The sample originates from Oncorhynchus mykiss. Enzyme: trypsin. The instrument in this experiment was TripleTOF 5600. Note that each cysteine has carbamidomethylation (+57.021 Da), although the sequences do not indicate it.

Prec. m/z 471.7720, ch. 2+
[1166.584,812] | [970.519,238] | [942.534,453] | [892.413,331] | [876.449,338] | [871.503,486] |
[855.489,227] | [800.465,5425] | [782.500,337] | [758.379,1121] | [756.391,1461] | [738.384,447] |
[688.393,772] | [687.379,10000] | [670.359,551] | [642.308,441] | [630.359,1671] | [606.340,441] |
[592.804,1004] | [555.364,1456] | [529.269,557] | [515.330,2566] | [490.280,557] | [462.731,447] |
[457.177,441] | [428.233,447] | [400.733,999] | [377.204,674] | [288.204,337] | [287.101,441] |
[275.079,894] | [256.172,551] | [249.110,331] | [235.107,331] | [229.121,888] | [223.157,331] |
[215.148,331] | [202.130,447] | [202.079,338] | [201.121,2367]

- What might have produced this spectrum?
  AALGDNLLR [near certain]

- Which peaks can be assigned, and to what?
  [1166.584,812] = ? | [970.519,238] = ? | [942.534,453] = precursor | [892.413,331] = ? | [876.449,338] = ? | [871.503,486] = y8 |
[855.489,227] = ? | [800.465,5425] = y7 | [782.500,337] = ? | [758.379,1121] = ? | [756.391,1461] = ? | [738.384,447] = ? |
[688.393,772] = ? | [687.379,10000] = y6 | [670.359,551] = y6-NH3 | [642.308,441] = ? | [630.359,1671] = y5 | [606.340,441] = ? |
[592.804,1004] = ? | [555.364,1456] = ? | [529.269,557] = ? | [515.330,2566] = y4 | [490.280,557] = ? | [462.731,447] = ? |
[457.177,441] = ? | [428.233,447] = ? | [400.733,999] = y7^2 | [377.204,674] = ? | [288.204,337] = y2 | [287.101,441] = int. GDN |
[275.079,894] = ? | [256.172,551] = ? | [249.110,331] = ? | [235.107,331] = ? | [229.121,888] = ? | [223.157,331] = ? |
[215.148,331] = ? | [202.130,447] = ? | [202.079,338] = ? | [201.121,2367] = ?

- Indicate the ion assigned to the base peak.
  The identity of the m/z 687.379 peak is y6: the last 6 residues (GDNLLR), charge 1+.

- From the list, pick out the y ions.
  y2, y4, y5, y6, y7 and y8.

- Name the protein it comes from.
  Dipeptidase (A0A8C7S8J5), residues 346 to 354; it is shared, with other genes numbering 3.